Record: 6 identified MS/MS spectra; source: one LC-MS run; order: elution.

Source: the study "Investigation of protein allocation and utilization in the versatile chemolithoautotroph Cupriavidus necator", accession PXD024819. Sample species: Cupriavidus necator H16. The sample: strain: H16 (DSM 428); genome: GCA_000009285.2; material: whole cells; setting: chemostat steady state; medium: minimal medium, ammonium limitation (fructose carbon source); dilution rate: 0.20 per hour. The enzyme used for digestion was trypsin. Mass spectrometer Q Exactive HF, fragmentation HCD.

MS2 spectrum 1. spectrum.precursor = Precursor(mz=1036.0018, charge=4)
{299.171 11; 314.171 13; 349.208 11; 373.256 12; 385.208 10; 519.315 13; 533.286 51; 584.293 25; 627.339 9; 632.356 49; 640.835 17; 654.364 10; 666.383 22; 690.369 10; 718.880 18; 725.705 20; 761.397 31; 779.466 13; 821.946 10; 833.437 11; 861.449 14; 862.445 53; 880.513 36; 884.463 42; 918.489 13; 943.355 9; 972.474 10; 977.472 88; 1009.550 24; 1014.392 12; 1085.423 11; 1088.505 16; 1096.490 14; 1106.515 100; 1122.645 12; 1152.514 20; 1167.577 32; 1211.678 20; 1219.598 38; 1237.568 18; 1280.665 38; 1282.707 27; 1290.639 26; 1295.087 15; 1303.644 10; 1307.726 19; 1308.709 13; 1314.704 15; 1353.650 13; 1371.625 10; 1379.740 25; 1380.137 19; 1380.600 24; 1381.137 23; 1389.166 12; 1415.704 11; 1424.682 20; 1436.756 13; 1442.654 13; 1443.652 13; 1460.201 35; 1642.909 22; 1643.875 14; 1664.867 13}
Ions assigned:
m/z 1106.515: y9+
m/z 977.472: y8+
m/z 862.445: y7+
m/z 533.286: y4+
m/z 632.356: y5+
m/z 884.463: b8+
m/z 1219.598: y10+
m/z 1280.665: b12+
m/z 1460.201: b29++
m/z 1167.577: b11+
m/z 761.397: y6+
m/z 1290.639: y11+
m/z 1379.740: b13+
m/z 584.293: b11++
m/z 1152.514: y21++
m/z 1424.682: b28++
m/z 1380.137: y26++
m/z 718.880: b14++
m/z 1237.568: y23++
m/z 640.835: b12++
m/z 1088.505: y9-H2O+
m/z 1295.087: y24++
m/z 861.449: b17++
m/z 1353.650: b26++
m/z 1436.756: b14+
m/z 1664.867: b16+
m/z 314.171: internal ALE
m/z 373.256: y3+
m/z 1389.166: b27++
m/z 385.208: internal VGLD
m/z 690.369: b13++
m/z 1371.625: y26-NH3++
Proposed peptide: SQITGFHLPGEIVGLDGLGEM[Oxidation]QHASDAAALEDTEVC[Carbamidomethyl]VVR via the M+3 peak (prob. 0.99)
Chemical formula: C176H281N49O62S2 | Bonds covered: 20 of 38

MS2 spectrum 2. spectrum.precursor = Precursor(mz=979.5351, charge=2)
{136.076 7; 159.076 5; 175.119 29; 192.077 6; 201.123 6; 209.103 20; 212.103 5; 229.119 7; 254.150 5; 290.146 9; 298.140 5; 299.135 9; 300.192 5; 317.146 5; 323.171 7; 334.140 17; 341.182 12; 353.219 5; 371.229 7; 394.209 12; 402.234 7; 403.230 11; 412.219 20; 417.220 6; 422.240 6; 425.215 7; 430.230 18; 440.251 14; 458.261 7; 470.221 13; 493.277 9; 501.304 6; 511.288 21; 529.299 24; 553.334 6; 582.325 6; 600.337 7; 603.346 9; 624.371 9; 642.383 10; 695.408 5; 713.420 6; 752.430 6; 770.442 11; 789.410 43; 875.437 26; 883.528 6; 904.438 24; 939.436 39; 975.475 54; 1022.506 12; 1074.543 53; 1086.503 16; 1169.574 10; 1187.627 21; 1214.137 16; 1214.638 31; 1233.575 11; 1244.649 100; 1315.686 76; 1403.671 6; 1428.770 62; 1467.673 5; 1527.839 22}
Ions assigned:
m/z 1244.649: y12+
m/z 1315.686: y13+
m/z 1428.770: y14+
m/z 975.475: y9+
m/z 1074.543: y10+
m/z 789.410: y7+
m/z 175.119: y1+
m/z 904.438: y8+
m/z 529.299: b6+
m/z 1527.839: y15+
m/z 511.288: b6-H2O+
m/z 1187.627: y11+
m/z 412.219: b5-H2O+
m/z 430.230: b5+
m/z 770.442: b9+
m/z 403.230: y3+
m/z 642.383: b7+
m/z 603.346: y5+
m/z 299.135: b4-H2O+
m/z 290.146: y2+
m/z 624.371: b7-H2O+
m/z 229.119: internal ID
m/z 371.229: internal ASLV
m/z 402.234: a5+
m/z 713.420: b8+
m/z 752.430: b9-H2O+
m/z 883.528: b10+
m/z 201.123: internal SL
m/z 501.304: a6+
m/z 300.192: internal SLV
m/z 695.408: b8-H2O+
m/z 212.103: b3-H2O+
m/z 317.146: b4+
m/z 159.076: b2+
Proposed peptide: ASASLVIAGLVADGETVIDR via the M+1 peak (prob. 0.99)
Chemical formula: C84H145N23O30 | Bonds covered: 15 of 19

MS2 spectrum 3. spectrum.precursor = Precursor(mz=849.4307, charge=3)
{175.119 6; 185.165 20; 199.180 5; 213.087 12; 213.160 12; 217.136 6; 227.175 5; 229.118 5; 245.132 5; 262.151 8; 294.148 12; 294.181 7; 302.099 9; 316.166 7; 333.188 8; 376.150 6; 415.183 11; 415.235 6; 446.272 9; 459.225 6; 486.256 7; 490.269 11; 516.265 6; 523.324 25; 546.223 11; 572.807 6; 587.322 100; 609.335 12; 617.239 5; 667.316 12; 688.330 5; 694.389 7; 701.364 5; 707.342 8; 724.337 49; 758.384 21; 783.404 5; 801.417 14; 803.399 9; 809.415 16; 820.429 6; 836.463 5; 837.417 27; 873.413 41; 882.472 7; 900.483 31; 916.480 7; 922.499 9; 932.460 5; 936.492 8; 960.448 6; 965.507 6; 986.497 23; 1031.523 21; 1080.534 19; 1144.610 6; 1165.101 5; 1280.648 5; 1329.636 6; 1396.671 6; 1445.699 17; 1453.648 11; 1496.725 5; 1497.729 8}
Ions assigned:
m/z 587.322: y5+
m/z 873.413: y8+
m/z 900.483: b9+
m/z 523.324: y5-CH4SO+
m/z 986.497: y9+
m/z 1031.523: b10+
m/z 758.384: y7+
m/z 185.165: a2+
m/z 1080.534: y20++
m/z 1445.699: b14+
m/z 809.415: y8-CH4SO+
m/z 801.417: b8+
m/z 213.160: b2+
m/z 294.148: y2+
m/z 415.183: internal LADD
m/z 490.269: y4+
m/z 922.499: y9-CH4SO+
m/z 302.099: internal ADD
m/z 1497.729: y14-NH3+ 13C
m/z 294.181: internal PPV
m/z 882.472: b9-H2O+
m/z 316.166: internal PFA
m/z 486.256: b5+
m/z 694.389: y7-CH4SO+
m/z 415.235: internal PFAV
m/z 1144.610: b11+
m/z 1329.636: y12+
m/z 217.136: internal ML-CO
m/z 783.404: b8-H2O+
m/z 229.118: internal DL
m/z 1496.725: y14-NH3+
m/z 245.132: internal ML
m/z 701.364: y6+
m/z 199.180: internal LI-CO
m/z 227.175: internal LI
Proposed peptide: LVGDTPFAVMLADDLIDGNPPVM[Oxidation]K via the M+2 peak (prob. 0.99)
Chemical formula: C113H182N26O36S2 | Bonds covered: 16 of 23

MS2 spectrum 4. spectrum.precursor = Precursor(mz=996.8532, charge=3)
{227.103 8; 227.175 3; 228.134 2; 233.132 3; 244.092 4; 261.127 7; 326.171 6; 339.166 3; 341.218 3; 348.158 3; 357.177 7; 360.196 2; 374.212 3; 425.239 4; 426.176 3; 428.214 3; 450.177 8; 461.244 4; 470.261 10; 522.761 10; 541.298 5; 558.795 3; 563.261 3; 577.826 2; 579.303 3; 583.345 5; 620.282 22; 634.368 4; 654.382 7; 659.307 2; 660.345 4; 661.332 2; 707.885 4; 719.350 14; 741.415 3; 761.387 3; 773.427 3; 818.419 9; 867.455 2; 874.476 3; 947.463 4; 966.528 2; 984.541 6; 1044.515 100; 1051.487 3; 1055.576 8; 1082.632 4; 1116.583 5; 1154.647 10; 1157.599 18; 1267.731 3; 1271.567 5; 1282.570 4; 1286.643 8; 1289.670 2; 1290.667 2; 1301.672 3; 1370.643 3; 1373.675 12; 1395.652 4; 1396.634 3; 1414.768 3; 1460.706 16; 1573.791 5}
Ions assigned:
m/z 1044.515: y9+
m/z 620.282: y5+
m/z 1157.599: y10+
m/z 1460.706: y13+
m/z 719.350: y6+
m/z 1373.675: y12+
m/z 522.761: y9++
m/z 470.261: b4+
m/z 1154.647: b12+
m/z 818.419: y7+
m/z 1055.576: b11+
m/z 1286.643: y11+
m/z 227.103: internal PE
m/z 450.177: y3+
m/z 654.382: b6+
m/z 261.127: internal LM[Oxidation]
m/z 357.177: internal INE
m/z 984.541: b10+
m/z 326.171: internal PEV
m/z 1573.791: y14+
m/z 583.345: b5+
m/z 947.463: y8+
m/z 244.092: internal NE
m/z 461.244: internal LM[Oxidation]IS
m/z 425.239: internal PEVV
m/z 1414.768: b14+
m/z 227.175: b2+
m/z 1267.731: b13+
m/z 341.218: b3+
m/z 741.415: b7+
m/z 428.214: internal NELA
m/z 374.212: internal LM[Oxidation]I
m/z 563.261: y4+
m/z 339.166: internal INE-H2O
m/z 348.158: internal M[Oxidation]IS
m/z 579.303: y10++
m/z 233.132: internal LM[Oxidation]-CO
m/z 867.455: b9-H2O+
m/z 360.196: internal VLM[Oxidation]
m/z 228.134: internal IN
m/z 966.528: b10-H2O+
Proposed peptide: LINELASSGVAVLM[Oxidation]ISSELPEVVGLC[Carbamidomethyl]DR via the M+1 peak (prob. 0.99)
Chemical formula: C128H219N33O44S2 | Bonds covered: 22 of 27

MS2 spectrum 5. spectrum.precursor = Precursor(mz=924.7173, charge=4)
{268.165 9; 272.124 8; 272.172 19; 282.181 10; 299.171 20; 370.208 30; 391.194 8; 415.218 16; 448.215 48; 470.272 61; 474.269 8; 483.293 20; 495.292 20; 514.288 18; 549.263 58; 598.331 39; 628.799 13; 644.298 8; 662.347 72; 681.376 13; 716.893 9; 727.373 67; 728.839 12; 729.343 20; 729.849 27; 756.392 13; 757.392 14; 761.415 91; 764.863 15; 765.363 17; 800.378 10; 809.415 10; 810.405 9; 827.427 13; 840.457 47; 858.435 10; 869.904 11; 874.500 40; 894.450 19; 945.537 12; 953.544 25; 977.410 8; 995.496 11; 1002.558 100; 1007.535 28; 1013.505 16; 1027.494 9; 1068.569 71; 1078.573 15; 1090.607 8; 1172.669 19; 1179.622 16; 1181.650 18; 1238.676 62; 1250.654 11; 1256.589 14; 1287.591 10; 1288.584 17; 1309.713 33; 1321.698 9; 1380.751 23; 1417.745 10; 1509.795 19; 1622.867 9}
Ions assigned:
m/z 1068.569: y9+
m/z 727.373: y6+
m/z 1238.676: y11+
m/z 470.272: y4+
m/z 840.457: y7+
m/z 598.331: y5+
m/z 1309.713: y12+
m/z 953.544: y8+
m/z 1380.751: y13+
m/z 272.172: y2+
m/z 1509.795: y14+
m/z 514.288: b5+
m/z 1181.650: y10+
m/z 415.218: b4+
m/z 1013.505: b9+
m/z 1256.589: b11+
m/z 757.392: b7+ 13C
m/z 827.427: b8+
m/z 756.392: b7+
m/z 995.496: b9-H2O+
m/z 282.181: b3-H2O+
m/z 809.415: b8-H2O+
m/z 1622.867: y15+
m/z 810.405: b8-NH3+
m/z 272.124: internal AEA
Proposed peptide: VTVDVNQAWNEAEAATGIAMLEAAGIDLIEQPTPR via the M+2 peak (prob. 0.99)
Chemical formula: C160H257N43O55S | Bonds covered: 19 of 34

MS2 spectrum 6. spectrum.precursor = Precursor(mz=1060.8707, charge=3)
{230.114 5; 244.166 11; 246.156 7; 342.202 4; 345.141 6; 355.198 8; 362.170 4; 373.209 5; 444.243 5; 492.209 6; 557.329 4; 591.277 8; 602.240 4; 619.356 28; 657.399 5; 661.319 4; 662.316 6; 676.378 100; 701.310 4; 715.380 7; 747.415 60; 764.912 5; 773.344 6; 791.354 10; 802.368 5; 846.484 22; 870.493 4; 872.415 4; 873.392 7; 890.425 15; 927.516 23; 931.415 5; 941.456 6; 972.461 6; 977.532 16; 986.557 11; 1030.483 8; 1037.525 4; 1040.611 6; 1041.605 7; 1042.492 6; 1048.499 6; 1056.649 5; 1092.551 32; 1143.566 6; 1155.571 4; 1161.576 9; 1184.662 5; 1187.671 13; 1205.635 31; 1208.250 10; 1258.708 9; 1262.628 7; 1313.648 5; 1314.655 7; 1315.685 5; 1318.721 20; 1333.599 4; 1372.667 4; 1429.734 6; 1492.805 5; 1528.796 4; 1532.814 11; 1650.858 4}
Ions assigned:
m/z 676.378: y6+
m/z 747.415: y7+
m/z 1092.551: y10+
m/z 1205.635: y11+
m/z 619.356: y5+
m/z 846.484: y8+
m/z 1318.721: y12+
m/z 977.532: y9+
m/z 890.425: b8+
m/z 1532.814: y14+
m/z 791.354: b7+
m/z 1161.576: b11+
m/z 591.277: b5+
m/z 1030.483: b10-H2O+
m/z 246.156: y2+
m/z 873.392: b8-NH3+
m/z 1262.628: b12+
m/z 345.141: b3+
m/z 492.209: b4+
m/z 773.344: b7-H2O+
m/z 662.316: b6+
m/z 1143.566: b11-H2O+
m/z 1048.499: b10+
m/z 373.209: internal SALT
m/z 230.114: b2+
m/z 872.415: b8-H2O+
m/z 362.170: internal DFV
m/z 342.202: internal ILD
Proposed peptide: TQDFVAEVSALTGGN[Deamidated]GVDVILDMVAGPYLAR via the M+1 peak (prob. 0.90)
Chemical formula: C140H223N35O47S | Bonds covered: 20 of 30